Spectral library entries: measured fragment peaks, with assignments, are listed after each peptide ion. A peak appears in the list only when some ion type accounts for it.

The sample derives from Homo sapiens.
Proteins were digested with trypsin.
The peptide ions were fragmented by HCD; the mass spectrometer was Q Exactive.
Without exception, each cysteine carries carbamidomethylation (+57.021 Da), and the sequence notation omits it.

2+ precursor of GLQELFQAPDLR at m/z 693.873
pk 101.07 474 imm. Q
pk 102.06 159 imm. E
pk 120.08 825 imm. F
pk 143.12 325 a2
pk 171.11 207 b2
pk 175.12 281 y1
pk 201.12 98 DL-CO internal
pk 215.14 182 EL-CO internal
pk 229.12 116 DL internal
pk 240.10 82 QE-H2O internal
pk 242.15 78 LQ internal
pk 243.13 73 EL internal
pk 258.11 242 QE internal
pk 276.13 64 FQ internal
pk 288.20 757 y2
pk 299.17 254 b3
pk 371.19 98 LQE internal
pk 411.19 73 b4-NH3
pk 428.21 234 b4
pk 483.26 59 y4-NH3
pk 500.28 345 y4
pk 541.30 71 b5
pk 571.32 469 y5
pk 599.82 95 y10-H2O(2+)
pk 681.37 64 y6-H2O
pk 682.36 83 y6-NH3
pk 699.38 456 y6
pk 846.45 999 y7
pk 959.53 453 y8
pk 1088.57 398 y9
Match confidence: 99%

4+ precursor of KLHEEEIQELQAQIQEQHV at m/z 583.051
pk 200.10 166 QA internal
pk 237.14 61 y2-H2O
pk 242.15 215 IQ internal
pk 255.14 448 y2
pk 258.11 139 QE internal
pk 311.65 76 y5-H2O(2+)
pk 353.18 86 EIQ-H2O internal
pk 365.19 87 y3-H2O
pk 366.18 138 y3-NH3
pk 371.19 129 EIQ internal
pk 383.20 76 y3
pk 395.17 63 EQH internal
pk 440.23 140 b7(2+)
pk 494.23 128 y4-H2O
pk 495.75 89 b8-NH3(2+)
pk 504.26 354 b8(2+)
pk 512.25 225 y4
pk 559.78 93 b9-H2O(2+)
pk 560.27 178 b9-NH3(2+)
pk 568.78 999 b9(2+)
pk 616.32 71 b10-H2O(2+)
pk 616.82 75 b10-NH3(2+)
pk 622.29 237 y5-H2O
pk 623.28 404 y5-NH3
pk 625.32 380 b10(2+)
pk 640.30 341 y5
pk 689.35 282 b11(2+)
pk 724.87 154 b12(2+)
pk 753.39 446 y6
pk 766.37 195 b6
pk 864.42 146 y7-NH3
pk 879.46 249 b7
pk 881.45 87 y7
pk 952.48 143 y8
pk 1007.52 188 b8
pk 1136.56 271 b9
pk 1249.65 171 b10
Match confidence: 99%